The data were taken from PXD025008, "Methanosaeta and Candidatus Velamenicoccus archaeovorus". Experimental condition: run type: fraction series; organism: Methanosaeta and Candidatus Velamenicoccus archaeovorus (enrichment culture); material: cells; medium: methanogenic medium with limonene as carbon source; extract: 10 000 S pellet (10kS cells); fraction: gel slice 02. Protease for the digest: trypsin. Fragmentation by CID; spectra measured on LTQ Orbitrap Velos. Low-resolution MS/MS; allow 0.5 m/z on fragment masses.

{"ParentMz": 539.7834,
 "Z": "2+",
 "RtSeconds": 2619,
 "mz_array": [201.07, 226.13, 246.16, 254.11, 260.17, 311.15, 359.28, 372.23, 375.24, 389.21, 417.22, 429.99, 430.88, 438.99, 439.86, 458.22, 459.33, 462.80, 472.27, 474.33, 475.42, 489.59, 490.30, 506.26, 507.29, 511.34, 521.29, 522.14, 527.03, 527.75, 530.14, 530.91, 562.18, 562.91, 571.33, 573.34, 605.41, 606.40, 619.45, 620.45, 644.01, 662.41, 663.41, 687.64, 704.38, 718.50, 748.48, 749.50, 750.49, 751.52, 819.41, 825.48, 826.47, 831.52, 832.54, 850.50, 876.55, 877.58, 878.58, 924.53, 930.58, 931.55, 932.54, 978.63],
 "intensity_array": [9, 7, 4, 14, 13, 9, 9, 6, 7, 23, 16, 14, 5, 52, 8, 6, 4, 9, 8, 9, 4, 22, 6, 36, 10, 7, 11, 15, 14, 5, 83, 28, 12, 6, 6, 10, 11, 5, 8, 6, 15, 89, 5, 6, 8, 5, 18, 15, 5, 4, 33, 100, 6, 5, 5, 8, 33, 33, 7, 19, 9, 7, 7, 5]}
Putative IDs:
  GPVYGVMDLK (firm)
Modifications: none | Molecular formula: C49H79N11O14S | Calculated mass: 1077.5529 Da | Precursor mass error: -0.6 ppm | Explained intensity: 45% | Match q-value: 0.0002 | Order not shown by the fragments: none
Peak identities:
| m/z | ion |
|---|---|
| 825.48 | y7 |
| 662.41 | y6 |
| 506.26 | y4 |
| 819.41 | b8 |
| 389.21 | a4 |
| 924.53 | y8 |
| 417.22 | b4 |
| 254.11 | b3 |
| 260.17 | y2 |
| 605.41 | y5 |
| 507.29 | y4 M+1 |
| 573.34 | b6 |
| 474.33 | b5 |
| 462.80 | y8++ |
| 704.38 | b7 |
| 511.34 | y9++ |
| 226.13 | a3 |
| 932.54 | b9 |
| 375.24 | y3 |
| 826.47 | y7 M+1 |
| 606.40 | y5 M+1 |
| 663.41 | y6 M+1 |
| 475.42 | b5 M+1 |